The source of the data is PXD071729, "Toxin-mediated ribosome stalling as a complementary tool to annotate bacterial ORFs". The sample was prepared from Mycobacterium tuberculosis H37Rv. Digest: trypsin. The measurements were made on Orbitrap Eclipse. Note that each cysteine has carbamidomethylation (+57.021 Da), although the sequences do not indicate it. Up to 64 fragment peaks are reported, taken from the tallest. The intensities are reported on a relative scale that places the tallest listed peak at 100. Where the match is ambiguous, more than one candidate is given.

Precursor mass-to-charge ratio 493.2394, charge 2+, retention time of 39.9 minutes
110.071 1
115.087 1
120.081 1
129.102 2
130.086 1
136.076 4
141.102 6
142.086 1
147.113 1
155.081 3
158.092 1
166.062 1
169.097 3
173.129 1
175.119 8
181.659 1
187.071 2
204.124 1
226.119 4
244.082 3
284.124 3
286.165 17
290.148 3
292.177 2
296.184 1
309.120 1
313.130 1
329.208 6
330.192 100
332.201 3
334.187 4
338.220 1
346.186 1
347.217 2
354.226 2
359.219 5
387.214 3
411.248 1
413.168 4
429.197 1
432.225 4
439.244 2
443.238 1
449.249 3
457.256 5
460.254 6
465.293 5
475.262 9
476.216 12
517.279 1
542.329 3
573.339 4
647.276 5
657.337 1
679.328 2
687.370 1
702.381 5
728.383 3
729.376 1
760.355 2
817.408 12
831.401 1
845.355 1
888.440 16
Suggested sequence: PGALGGGADDR
Probability correct: 80%
Other candidates: none
Marked peaks: y4 (476.22), y1 (175.12), y7 (647.28), b3 (226.12), b2 (155.08), y2 (290.15), y8 (760.36), y9 (831.40), y1-NH3 (158.09)